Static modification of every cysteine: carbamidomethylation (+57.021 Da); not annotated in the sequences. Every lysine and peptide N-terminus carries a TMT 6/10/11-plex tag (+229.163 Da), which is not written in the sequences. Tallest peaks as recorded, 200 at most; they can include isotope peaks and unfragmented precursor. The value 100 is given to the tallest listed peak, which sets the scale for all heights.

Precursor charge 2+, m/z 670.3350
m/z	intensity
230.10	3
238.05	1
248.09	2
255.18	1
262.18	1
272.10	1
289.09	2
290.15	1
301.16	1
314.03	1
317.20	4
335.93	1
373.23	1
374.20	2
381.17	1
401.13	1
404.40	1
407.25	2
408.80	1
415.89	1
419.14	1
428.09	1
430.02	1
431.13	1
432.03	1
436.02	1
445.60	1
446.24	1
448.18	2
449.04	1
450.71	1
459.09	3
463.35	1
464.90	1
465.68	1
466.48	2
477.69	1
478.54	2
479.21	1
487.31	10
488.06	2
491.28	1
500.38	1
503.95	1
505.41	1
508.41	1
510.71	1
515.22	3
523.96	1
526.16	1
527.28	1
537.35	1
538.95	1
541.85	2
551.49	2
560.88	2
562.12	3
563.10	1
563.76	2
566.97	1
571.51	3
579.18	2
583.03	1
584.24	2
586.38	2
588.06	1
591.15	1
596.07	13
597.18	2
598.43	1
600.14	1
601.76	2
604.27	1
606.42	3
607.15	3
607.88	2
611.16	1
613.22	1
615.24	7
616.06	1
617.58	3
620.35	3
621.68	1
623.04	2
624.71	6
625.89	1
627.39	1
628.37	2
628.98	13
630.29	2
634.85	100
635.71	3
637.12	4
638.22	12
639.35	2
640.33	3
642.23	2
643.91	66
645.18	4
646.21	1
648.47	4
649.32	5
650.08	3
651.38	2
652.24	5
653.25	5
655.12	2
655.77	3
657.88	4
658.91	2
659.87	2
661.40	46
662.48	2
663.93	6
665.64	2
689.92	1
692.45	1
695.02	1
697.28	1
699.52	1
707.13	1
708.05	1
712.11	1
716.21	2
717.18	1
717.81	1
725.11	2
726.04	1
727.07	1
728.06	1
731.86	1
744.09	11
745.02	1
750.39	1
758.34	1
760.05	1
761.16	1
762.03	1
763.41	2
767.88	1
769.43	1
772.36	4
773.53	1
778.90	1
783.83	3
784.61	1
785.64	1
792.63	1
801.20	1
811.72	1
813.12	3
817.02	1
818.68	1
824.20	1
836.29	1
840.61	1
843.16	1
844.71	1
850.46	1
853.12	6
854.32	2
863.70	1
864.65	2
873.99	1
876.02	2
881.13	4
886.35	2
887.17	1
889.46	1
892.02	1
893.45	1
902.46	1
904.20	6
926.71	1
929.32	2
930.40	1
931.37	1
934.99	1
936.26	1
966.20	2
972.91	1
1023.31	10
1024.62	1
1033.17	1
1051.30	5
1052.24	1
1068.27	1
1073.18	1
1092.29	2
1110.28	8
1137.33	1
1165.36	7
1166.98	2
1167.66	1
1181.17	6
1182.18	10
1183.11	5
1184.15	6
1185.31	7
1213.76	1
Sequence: SGIQECFNR
Confidence: 99%
Next best: nothing close
Formula: C53[13C]4H91N16[15N]O18S
Monoisotopic mass: 1338.6553 Da
Mass error: +0.1 ppm
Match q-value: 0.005
Protein's organism: Mus musculus
Order taken from the database: none
Peaks accounted for:
* 374.20 = b2+
* 459.09 = a3+
* 487.31 = b3+
* 596.07 = y4+
* 615.24 = b4+
* 616.06 = b4+ iso1
* 661.40 = parent-H2O++
* 744.09 = b5+
* 745.02 = b5+ iso1
* 853.12 = y6+
* 854.32 = y6+ iso1
* 904.20 = b6+
* 1023.31 = y8+
* 1051.30 = b7+
* 1052.24 = b7+ iso1
* 1165.36 = b8+

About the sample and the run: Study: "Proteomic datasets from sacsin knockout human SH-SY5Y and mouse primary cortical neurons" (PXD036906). The sample under study is from Mus musculus. The protease used was trypsin. MS/MS fragmentation: CID. Fragment masses are of low resolution, good to about 0.5 m/z.